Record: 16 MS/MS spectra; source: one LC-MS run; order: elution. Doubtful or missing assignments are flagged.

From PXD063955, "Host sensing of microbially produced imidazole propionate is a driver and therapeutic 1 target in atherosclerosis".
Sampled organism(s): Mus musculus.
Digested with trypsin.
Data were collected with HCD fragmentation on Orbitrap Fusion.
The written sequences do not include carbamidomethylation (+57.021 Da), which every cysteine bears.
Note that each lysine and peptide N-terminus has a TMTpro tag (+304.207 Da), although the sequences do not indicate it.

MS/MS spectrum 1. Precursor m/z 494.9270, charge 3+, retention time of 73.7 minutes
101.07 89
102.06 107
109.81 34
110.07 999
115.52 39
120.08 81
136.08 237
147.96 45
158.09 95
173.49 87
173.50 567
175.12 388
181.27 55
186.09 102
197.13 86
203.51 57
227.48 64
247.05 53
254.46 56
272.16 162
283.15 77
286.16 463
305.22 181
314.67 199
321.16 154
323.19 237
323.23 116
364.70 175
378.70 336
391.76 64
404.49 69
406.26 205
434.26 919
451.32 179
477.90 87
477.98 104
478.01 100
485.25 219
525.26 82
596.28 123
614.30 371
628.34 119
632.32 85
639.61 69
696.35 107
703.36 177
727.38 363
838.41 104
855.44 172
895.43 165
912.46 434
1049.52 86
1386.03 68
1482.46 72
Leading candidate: EHGQIEFYR
Posterior probability: 0.99
Mods: only the fixed ones
Precursor neutral mass: 1481.759 Da
Marked peaks: 175.12 y1; 485.25 y3; 614.30 y4; 727.38 y5; 855.44 y6; 912.46 y7; 1049.52 y8; 525.26 y8^2; 434.26 b1; 286.16 b2^2; 628.34 b3; 314.67 b3^2; 378.70 b4^2; 158.09 y1-NH3; 321.16 y2-NH3; 596.28 y4-H2O; 838.41 y6-NH3; 895.43 y7-NH3; 406.26 a1; 186.09 internal GQ; 101.07 immonium Q; 102.06 immonium E; 110.07 immonium H; 120.08 immonium F; 136.08 immonium Y; 305.22 cleaved tag

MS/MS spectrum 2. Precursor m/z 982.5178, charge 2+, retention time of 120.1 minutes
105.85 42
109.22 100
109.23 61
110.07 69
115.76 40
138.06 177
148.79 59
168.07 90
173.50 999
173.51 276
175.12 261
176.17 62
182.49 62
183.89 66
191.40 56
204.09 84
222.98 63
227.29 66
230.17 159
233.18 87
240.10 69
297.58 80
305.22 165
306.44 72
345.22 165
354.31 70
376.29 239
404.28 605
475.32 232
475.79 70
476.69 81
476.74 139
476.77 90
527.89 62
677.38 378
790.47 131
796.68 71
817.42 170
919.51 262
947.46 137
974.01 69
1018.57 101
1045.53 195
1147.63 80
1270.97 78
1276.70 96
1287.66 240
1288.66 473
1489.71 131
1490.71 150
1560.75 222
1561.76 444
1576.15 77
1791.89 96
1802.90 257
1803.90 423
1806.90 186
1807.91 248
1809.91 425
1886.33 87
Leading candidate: VASDLEVEQNTEAVR
Posterior probability: 0.99
Mods: only the fixed ones
Precursor neutral mass: 1963.021 Da
Marked peaks: 175.12 y1; 345.22 y3; 817.42 y7; 1045.53 y9; 1287.66 y11; 1489.71 y13; 1560.75 y14; 404.28 b1; 475.32 b2; 677.38 b4; 790.47 b5; 919.51 b6; 1018.57 b7; 1147.63 b8; 376.29 a1; 974.01 prec-NH3^2; 305.22 cleaved tag; 1490.71 y13 iso1

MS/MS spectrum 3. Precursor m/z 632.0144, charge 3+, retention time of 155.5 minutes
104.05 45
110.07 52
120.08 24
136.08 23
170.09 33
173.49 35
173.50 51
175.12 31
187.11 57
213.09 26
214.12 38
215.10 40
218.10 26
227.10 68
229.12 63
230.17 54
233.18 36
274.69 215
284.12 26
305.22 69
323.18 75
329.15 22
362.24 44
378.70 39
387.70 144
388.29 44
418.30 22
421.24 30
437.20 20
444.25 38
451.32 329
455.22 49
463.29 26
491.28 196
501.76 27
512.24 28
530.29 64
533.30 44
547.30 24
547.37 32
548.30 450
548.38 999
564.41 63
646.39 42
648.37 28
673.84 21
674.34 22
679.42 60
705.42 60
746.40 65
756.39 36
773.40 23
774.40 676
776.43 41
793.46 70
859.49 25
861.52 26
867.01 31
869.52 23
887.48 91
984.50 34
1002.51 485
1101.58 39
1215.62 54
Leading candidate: GEGPELDVNMPK
Posterior probability: 0.99
Mods: only the fixed ones
Precursor neutral mass: 1893.021 Da
Marked peaks: 451.32 y1; 548.38 y2; 274.69 y2^2; 679.42 y3; 793.46 y4; 362.24 b1; 491.28 b2; 548.30 b3; 774.40 b5; 887.48 b6; 1002.51 b7; 1101.58 b8; 1215.62 b9; 776.43 y4-NH3; 530.29 b3-H2O; 756.39 b5-H2O; 984.50 b7-H2O; 463.29 a2; 746.40 a5; 859.49 a6; 187.11 internal DV-CO; 214.12 internal VN; 215.10 internal DV; 227.10 internal PE; 229.12 internal LD; 284.12 internal EGP; 329.15 internal DVN; 455.22 internal PELD; 104.05 immonium M; 305.22 cleaved tag

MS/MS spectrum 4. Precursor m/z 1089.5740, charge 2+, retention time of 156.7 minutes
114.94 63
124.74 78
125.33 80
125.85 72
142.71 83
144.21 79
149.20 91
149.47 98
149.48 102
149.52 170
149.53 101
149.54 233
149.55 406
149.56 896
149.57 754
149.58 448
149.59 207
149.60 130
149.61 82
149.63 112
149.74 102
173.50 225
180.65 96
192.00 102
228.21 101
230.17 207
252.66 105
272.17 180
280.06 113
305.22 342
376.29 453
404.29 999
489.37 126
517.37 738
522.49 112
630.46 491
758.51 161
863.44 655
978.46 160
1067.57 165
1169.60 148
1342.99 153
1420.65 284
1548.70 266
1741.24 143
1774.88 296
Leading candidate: VLIQANQEDNFGTATPR
Posterior probability: 0.90
Mods: only the fixed ones
Precursor neutral mass: 2177.133 Da
Marked peaks: 272.17 y2; 863.44 y8; 978.46 y9; 1420.65 y13; 1548.70 y14; 1774.88 y16; 404.29 b1; 517.37 b2; 630.46 b3; 758.51 b4; 376.29 a1; 489.37 a2; 305.22 cleaved tag

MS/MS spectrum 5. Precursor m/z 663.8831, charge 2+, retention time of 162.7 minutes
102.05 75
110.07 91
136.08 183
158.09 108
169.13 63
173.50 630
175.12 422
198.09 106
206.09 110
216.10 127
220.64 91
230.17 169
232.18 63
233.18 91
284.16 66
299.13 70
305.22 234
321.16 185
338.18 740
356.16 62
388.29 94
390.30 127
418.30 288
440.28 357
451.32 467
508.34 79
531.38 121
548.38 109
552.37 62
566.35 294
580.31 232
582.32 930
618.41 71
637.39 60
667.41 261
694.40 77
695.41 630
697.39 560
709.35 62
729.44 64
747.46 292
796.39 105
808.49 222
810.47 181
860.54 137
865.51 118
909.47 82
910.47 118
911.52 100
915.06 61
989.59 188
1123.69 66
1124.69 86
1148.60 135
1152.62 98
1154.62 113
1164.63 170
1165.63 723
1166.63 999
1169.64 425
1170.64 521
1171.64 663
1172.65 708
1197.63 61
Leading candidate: LISEIEYR
Posterior probability: 0.99
Mods: only the fixed ones
Precursor neutral mass: 1325.752 Da
Marked peaks: 175.12 y1; 338.18 y2; 580.31 y4; 709.35 y5; 796.39 y6; 909.47 y7; 418.30 b1; 531.38 b2; 618.41 b3; 747.46 b4; 860.54 b5; 989.59 b6; 158.09 y1-NH3; 321.16 y2-NH3; 729.44 b4-H2O; 390.30 a1; 102.05 immonium E; 136.08 immonium Y; 305.22 cleaved tag
Likely also present: YNILGTNTIMDK, charge 3, m/z 664.38; its peaks: 451.32 y1; 566.35 y2; 582.32 b2; 695.41 b3; 697.39 y3; 808.49 b4; 810.47 y4; 865.51 b5; 911.52 y5

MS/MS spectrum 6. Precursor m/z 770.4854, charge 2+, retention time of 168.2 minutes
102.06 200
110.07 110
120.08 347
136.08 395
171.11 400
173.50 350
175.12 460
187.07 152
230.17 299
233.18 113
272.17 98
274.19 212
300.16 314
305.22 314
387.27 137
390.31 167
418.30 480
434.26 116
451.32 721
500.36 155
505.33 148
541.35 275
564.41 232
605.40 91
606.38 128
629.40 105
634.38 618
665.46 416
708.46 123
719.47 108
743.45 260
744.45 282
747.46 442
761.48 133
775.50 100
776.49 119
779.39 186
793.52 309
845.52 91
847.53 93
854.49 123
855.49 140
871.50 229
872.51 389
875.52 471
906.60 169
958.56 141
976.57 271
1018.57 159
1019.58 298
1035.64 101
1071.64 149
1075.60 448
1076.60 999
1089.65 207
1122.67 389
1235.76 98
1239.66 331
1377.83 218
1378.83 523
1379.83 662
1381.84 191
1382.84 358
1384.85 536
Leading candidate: ISASLAELK
Posterior probability: 0.98
Mods: only the fixed ones
Precursor neutral mass: 1538.956 Da
Marked peaks: 451.32 y1; 564.41 y2; 1035.64 y7; 1122.67 y8; 418.30 b1; 505.33 b2; 776.49 b5; 847.53 b6; 976.57 b7; 1089.65 b8; 747.46 y4-NH3; 958.56 b7-H2O; 1071.64 b8-H2O; 390.31 a1; 761.48 prec-H2O^2; 102.06 immonium E; 305.22 cleaved tag

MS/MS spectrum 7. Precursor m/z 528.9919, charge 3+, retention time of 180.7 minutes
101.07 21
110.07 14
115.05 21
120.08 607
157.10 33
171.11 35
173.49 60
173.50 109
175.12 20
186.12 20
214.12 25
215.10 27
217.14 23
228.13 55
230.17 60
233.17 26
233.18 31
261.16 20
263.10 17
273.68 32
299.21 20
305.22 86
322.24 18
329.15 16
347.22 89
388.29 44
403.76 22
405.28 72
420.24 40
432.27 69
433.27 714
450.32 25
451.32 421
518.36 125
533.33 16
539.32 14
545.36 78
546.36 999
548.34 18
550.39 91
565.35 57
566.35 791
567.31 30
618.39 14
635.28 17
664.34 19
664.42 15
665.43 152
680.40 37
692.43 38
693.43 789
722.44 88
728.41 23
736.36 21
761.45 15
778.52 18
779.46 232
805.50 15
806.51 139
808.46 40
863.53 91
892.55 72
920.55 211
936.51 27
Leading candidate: QIFLGGVDK
Posterior probability: 0.99
Mods: only the fixed ones
Precursor neutral mass: 1583.954 Da
Marked peaks: 451.32 y1; 566.35 y2; 722.44 y4; 779.46 y5; 892.55 y6; 433.27 b1; 546.36 b2; 693.43 b3; 806.51 b4; 863.53 b5; 920.55 b6; 548.34 y2-H2O; 761.45 y5-H2O; 405.28 a1; 518.36 a2; 778.52 a4; 115.05 internal GG; 157.10 internal GV; 171.11 internal LG; 214.12 internal GGV; 215.10 internal VD; 228.13 internal LGG; 233.17 internal IF-CO; 261.16 internal IF; 329.15 internal GGVD; 101.07 immonium Q; 120.08 immonium F; 305.22 cleaved tag

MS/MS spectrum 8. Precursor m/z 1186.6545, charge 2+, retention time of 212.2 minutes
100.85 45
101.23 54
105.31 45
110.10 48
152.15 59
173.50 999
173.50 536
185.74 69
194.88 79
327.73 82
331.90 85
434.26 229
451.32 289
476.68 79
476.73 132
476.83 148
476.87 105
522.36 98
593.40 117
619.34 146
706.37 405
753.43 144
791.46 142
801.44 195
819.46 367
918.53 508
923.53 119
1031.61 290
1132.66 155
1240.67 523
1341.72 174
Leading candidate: EANSIVITPGYGLCAAK
Posterior probability: 0.90
Mods: only the fixed ones
Precursor neutral mass: 2371.294 Da
Marked peaks: 451.32 y1; 522.36 y2; 593.40 y3; 753.43 y4; 923.53 y6; 1240.67 y9; 1341.72 y10; 434.26 b1; 619.34 b3; 706.37 b4; 819.46 b5; 918.53 b6; 1031.61 b7; 1132.66 b8; 801.44 b5-H2O; 791.46 a5

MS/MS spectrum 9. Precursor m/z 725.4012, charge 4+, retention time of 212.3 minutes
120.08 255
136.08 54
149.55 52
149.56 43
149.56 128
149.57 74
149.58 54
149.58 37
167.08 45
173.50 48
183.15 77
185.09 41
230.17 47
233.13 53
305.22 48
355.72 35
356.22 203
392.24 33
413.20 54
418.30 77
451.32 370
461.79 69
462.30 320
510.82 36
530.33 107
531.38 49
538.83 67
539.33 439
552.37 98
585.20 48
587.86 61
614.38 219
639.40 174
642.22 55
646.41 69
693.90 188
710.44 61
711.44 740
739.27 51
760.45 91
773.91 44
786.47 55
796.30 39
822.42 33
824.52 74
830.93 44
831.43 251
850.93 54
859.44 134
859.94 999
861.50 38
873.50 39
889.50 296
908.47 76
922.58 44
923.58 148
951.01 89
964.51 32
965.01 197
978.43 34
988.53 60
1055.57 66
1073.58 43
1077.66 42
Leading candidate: KGEGISPLREEAAGAEDEK
Posterior probability: 0.35
Precursor neutral mass: 2897.576 Da
Marked peaks: 451.32 y1; 859.94 y13^2; 988.53 y16^2; 923.58 b3; 462.30 b3^2; 639.40 b7^2; 850.93 y13-H2O^2; 951.01 y15-H2O^2; 538.83 b5-NH3^2; 305.22 cleaved tag

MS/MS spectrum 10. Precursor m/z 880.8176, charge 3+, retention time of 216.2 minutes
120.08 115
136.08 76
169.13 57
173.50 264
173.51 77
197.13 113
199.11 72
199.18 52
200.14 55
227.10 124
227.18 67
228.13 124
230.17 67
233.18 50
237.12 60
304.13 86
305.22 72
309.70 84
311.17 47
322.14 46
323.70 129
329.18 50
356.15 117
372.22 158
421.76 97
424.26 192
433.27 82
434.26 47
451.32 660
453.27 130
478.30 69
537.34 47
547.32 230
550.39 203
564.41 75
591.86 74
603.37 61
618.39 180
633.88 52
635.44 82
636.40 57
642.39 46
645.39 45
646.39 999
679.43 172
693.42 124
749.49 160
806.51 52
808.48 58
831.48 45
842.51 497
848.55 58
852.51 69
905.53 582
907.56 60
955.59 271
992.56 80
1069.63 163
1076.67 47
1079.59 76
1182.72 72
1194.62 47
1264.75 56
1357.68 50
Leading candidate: QNVPVINITYDSSPEEVK
Posterior probability: 0.99
Mods: only the fixed ones
Precursor neutral mass: 2639.431 Da
Marked peaks: 451.32 y1; 550.39 y2; 679.43 y3; 808.48 y4; 905.53 y5; 453.27 y5^2; 992.56 y6; 1079.59 y7; 1194.62 y8; 1357.68 y9; 433.27 b1; 547.32 b2; 646.39 b3; 842.51 b5; 955.59 b6; 1069.63 b7; 1182.72 b8; 618.39 a3; 169.13 internal VP-CO; 197.13 internal VP; 199.11 internal PE-CO; 200.14 internal IN-CO; 227.10 internal PE; 228.13 internal IN; 311.17 internal NVP; 329.18 internal NIT; 356.15 internal PEE; 424.26 internal PVIN; 537.34 internal PVINI; 136.08 immonium Y; 305.22 cleaved tag

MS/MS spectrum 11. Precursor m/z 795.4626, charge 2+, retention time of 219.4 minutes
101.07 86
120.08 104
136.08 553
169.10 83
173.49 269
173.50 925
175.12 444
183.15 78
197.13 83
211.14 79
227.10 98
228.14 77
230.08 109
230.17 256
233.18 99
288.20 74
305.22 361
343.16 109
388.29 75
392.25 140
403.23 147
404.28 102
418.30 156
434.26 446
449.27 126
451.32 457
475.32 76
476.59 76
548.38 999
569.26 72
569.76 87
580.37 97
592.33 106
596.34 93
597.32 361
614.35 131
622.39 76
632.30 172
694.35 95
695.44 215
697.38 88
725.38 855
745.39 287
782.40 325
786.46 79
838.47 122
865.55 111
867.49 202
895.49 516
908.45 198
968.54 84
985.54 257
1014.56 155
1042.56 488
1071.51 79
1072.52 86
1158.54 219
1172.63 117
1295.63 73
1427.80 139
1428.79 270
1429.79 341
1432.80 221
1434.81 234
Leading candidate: SGFEGLFPK
Posterior probability: 0.99
Mods: only the fixed ones
Precursor neutral mass: 1588.911 Da
Marked peaks: 451.32 y1; 548.38 y2; 695.44 y3; 865.55 y5; 392.25 b1; 449.27 b2; 596.34 b3; 725.38 b4; 782.40 b5; 895.49 b6; 1042.56 b7; 867.49 a6; 1014.56 a7; 786.46 prec-H2O^2; 120.08 immonium F; 305.22 cleaved tag

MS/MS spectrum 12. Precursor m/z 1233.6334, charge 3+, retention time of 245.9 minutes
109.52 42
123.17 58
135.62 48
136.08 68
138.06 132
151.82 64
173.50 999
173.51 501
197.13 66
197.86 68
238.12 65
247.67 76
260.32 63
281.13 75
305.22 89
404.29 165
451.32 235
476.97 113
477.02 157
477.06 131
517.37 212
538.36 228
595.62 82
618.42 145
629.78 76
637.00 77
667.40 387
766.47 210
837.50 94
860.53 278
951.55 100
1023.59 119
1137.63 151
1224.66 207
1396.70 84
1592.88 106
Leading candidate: VITNQYNSPTGLYSSENISNFNNAVESK
Posterior probability: 0.99
Mods: only the fixed ones
Precursor neutral mass: 3697.878 Da
Marked peaks: 451.32 y1; 538.36 y2; 667.40 y3; 766.47 y4; 837.50 y5; 951.55 y6; 404.29 b1; 517.37 b2; 618.42 b3; 860.53 b5; 1023.59 b6; 1137.63 b7; 1224.66 b8; 1592.88 b12; 1396.70 y10-NH3; 136.08 immonium Y; 305.22 cleaved tag

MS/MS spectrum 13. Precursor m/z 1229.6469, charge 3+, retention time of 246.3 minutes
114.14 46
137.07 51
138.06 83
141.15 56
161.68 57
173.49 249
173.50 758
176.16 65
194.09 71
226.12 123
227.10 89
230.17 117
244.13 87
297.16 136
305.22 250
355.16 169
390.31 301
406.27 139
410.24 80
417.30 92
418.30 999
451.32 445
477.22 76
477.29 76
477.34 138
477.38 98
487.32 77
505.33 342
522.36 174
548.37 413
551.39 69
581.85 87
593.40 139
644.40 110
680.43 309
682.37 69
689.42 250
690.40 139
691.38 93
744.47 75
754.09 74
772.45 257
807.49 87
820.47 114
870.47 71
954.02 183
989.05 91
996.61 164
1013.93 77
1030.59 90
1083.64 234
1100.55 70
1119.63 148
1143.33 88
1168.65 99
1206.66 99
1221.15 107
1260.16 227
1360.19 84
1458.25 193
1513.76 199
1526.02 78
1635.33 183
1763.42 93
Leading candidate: LPEQPVEAPSEIADSSMTRPQESLELPK
Posterior probability: 0.90
Mods: only the fixed ones
Precursor neutral mass: 3685.919 Da
Marked peaks: 451.32 y1; 548.37 y2; 954.02 y14^2; 1260.16 y20^2; 1360.19 y22^2; 1458.25 y24^2; 1635.33 y27^2; 418.30 b1; 644.40 b3; 772.45 b4; 1168.65 b8; 1513.76 b25^2; 390.31 a1; 355.16 internal PEQ; 305.22 cleaved tag
Likely also present: TVPSPPISPQALVEGENDEQSSPDQVSAAK, charge 3, m/z 1229.31; its peaks: 505.33 b2; 522.36 y2; 593.40 y3; 680.43 y4; 689.42 b4; 996.61 b7; 1083.64 b8; 1119.63 y8; 1206.66 y9

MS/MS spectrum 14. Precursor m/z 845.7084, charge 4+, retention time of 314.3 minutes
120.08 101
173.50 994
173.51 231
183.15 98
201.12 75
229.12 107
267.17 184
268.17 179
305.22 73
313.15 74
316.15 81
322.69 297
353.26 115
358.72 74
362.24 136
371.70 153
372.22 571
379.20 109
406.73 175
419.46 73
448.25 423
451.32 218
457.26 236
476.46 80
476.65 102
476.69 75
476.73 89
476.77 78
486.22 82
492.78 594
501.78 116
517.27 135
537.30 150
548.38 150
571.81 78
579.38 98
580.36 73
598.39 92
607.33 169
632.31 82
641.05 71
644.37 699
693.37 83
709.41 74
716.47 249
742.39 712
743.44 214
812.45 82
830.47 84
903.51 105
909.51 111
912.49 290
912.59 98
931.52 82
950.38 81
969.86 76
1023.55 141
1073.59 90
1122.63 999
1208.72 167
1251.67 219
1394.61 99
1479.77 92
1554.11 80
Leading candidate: GPGQVSTAASALSLDLQEVEPLGLPQASPSR
Posterior probability: 0.90
Mods: only the fixed ones
Precursor neutral mass: 3378.804 Da
Marked peaks: 517.27 y5; 742.39 y7; 371.70 y7^2; 912.49 y9; 1122.63 y11; 1251.67 y12; 362.24 b1; 644.37 b4; 743.44 b5; 830.47 b6; 931.52 b7; 1073.59 b9; 268.17 internal PLG; 316.15 internal SLD; 486.22 internal DLQE; 305.22 cleaved tag

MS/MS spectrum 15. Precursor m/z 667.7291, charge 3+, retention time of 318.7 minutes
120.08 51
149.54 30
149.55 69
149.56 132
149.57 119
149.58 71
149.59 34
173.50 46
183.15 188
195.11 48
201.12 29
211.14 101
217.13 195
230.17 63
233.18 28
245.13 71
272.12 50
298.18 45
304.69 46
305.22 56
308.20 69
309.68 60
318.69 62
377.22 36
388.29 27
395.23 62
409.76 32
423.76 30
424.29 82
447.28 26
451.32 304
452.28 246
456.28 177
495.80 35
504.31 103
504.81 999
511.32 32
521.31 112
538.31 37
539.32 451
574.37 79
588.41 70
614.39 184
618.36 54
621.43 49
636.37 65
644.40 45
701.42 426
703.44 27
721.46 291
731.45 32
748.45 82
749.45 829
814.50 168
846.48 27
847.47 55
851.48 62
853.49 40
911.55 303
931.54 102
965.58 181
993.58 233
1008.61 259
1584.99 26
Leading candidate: FSPIPFPPLSYK
Posterior probability: 0.99
Mods: only the fixed ones
Precursor neutral mass: 2000.165 Da
Marked peaks: 451.32 y1; 614.39 y2; 701.42 y3; 814.50 y4; 911.55 y5; 456.28 y5^2; 1008.61 y6; 504.81 y6^2; 452.28 b1; 539.32 b2; 636.37 b3; 749.45 b4; 993.58 b6; 447.28 y5-H2O^2; 495.80 y6-H2O^2; 521.31 b2-H2O; 618.36 b3-H2O; 731.45 b4-H2O; 424.29 a1; 511.32 a2; 721.46 a4; 965.58 a6; 183.15 internal PI-CO; 195.11 internal PP; 201.12 internal LS; 211.14 internal PI; 217.13 internal PF-CO; 245.13 internal PF; 298.18 internal SPI; 308.20 internal PIP; 395.23 internal SPIP; 120.08 immonium F; 305.22 cleaved tag

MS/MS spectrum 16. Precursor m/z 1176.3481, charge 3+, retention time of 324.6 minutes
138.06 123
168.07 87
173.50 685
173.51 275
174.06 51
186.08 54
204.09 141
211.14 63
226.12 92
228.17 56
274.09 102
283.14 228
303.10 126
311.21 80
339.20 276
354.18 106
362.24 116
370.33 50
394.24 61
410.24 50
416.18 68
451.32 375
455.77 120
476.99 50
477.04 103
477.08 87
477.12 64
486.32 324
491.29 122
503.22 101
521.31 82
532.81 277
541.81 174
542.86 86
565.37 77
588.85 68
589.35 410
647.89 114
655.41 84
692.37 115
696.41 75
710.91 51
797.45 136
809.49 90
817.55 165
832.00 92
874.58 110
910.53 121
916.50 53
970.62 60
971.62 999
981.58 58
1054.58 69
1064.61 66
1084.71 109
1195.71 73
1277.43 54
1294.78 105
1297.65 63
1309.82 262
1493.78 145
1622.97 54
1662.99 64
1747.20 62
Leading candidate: GPPPSGIATLVSGIAGGGAPGQAPGALPGPGLVK
Posterior probability: 0.90
Mods: only the fixed ones
Precursor neutral mass: 3526.022 Da
Marked peaks: 451.32 y1; 817.55 y5; 874.58 y6; 971.62 y7; 486.32 y7^2; 1084.71 y8; 542.86 y8^2; 1309.82 y11; 655.41 y11^2; 1662.99 y15; 832.00 y15^2; 362.24 b1; 797.45 b6; 910.53 b7; 981.58 b8; 1195.71 b10; 1294.78 b11; 1622.97 b15; 1064.61 b9-H2O; 226.12 internal GAP; 283.14 internal PGQ; 339.20 internal PGAL; 354.18 internal APGQ; 521.31 internal PGPGLV